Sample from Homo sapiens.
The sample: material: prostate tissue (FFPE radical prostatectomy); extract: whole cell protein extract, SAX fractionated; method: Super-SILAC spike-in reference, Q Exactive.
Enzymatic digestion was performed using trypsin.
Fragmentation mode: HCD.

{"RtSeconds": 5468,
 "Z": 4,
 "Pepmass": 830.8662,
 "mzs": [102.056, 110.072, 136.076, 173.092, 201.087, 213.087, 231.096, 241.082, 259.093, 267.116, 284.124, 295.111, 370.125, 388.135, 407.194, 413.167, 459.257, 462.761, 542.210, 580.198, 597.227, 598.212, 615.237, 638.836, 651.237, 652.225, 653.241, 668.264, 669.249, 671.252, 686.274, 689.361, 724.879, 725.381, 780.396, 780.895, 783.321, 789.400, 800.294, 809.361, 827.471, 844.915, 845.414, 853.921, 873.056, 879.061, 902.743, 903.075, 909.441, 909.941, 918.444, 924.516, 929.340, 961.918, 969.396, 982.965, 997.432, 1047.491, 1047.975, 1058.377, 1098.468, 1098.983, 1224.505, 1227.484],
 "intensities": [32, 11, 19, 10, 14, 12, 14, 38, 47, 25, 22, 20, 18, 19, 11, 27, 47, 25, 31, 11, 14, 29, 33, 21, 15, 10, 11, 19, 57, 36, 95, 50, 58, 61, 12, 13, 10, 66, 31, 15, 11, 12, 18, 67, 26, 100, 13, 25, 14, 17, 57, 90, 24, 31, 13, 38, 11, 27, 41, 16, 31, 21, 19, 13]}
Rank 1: AEGN[Deamidated]NQAPGEEEEEEEEATNTHPPASLPSQK
Assignment confidence: toss-up
Close rivals: AEGNN[Deamidated]QAPGEEEEEEEEATNTHPPASLPSQK, long shot; AEGNNQ[Deamidated]APGEEEEEEEEATNTHPPASLPSQK, long shot
From protein: Chromogranin-A (CHGA, P10645) | Residues: 163-193 | Neutral mass: 3319.436 Da
Peak identities, taking the likeliest candidate:
| m/z | ion |
|---|---|
| 459.257 | y4+ |
| 827.471 | y8+ |
| 924.516 | y9+ |
| 462.761 | y9++ |
| 638.836 | y12++ |
| 689.361 | y13++ |
| 724.879 | y14++ |
| 789.400 | y15++ |
| 853.921 | y16++ |
| 918.444 | y17++ |
| 982.965 | y18++ |
| 1047.491 | y19++ |
| 879.061 | y24+++ |
| 902.743 | y25+++ |
| 201.087 | b2+ |
| 615.237 | b6+ |
| 686.274 | b7+ |
| 783.321 | b8+ |
| 969.396 | b10+ |
| 1227.484 | b12+ |
| 780.396 | y15-H2O++ |
| 844.915 | y16-H2O++ |
| 845.414 | y16-NH3++ |
| 909.441 | y17-H2O++ |
| 597.227 | b6-H2O+ |
| 598.212 | b6-NH3+ |
| 668.264 | b7-H2O+ |
| 669.249 | b7-NH3+ |
| 173.092 | a2+ |
| 231.096 | int EE-CO |
| 241.082 | int EE-H2O |
| 259.093 | int EE |
| 284.124 | int PGE |
| 370.125 | int EEE-H2O |
| 388.135 | int EEE |
| 413.167 | int PGEE |
| 542.210 | int PGEEE |
| 671.252 | int PGEEEE |
| 102.056 | imm. E |
| 110.072 | imm. H |
| 725.381 | y14++ isotope |
| 780.895 | y15-H2O++ isotope |
| 903.075 | y25+++ isotope |
| 909.941 | y17-H2O++ isotope |